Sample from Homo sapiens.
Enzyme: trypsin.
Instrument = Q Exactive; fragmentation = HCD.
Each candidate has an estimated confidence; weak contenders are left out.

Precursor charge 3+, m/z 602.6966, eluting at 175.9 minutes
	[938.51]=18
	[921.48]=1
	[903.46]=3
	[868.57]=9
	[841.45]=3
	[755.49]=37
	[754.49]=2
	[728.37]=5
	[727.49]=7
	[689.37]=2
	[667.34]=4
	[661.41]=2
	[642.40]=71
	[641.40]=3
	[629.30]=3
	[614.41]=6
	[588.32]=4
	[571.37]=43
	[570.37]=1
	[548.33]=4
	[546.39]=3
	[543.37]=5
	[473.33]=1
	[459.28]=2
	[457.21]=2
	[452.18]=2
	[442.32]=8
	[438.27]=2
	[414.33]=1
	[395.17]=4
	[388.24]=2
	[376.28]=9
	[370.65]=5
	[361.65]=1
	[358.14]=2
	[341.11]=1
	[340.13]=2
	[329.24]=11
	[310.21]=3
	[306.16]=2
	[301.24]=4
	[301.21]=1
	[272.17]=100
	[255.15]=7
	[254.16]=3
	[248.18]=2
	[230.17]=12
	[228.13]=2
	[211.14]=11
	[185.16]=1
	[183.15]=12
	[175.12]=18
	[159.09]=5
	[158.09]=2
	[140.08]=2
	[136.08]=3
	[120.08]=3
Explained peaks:
mz,ion
175.12,y1 +R
272.17,y2 +P
629.30,y5 +QND
728.37,y6 +V
841.45,y7 +L
938.51,y8 +P
329.24,b1 +(+229.16)-V
442.32,b2 +L
571.37,b3 +E
642.40,b4 +A
755.49,b5 +I
868.57,b6 +L
158.09,y1-NH3
254.16,y2-H2O
255.15,y2-NH3
921.48,y8-NH3
301.24,a1
414.33,a2
543.37,a3
614.41,a4
727.49,a5
183.15,internal LP-CO
211.14,internal LP
228.13,internal VQ
310.21,internal PLV
358.14,internal QND
438.27,internal PLVQ
457.21,internal VQND
667.34,internal PLVQND
230.17,cleaved tag
Leading candidate: (+229.16)-VLEAILPLVQNDPR (99%)
Mods: a TMT 6/10/11-plex tag on the N-terminus
Theoretical neutral mass: 1805.0614 Da
Precursor error: +3.6 ppm
Bond coverage: 11 of 13
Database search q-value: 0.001
Species: Homo sapiens
Neutral mass: 1805.068 Da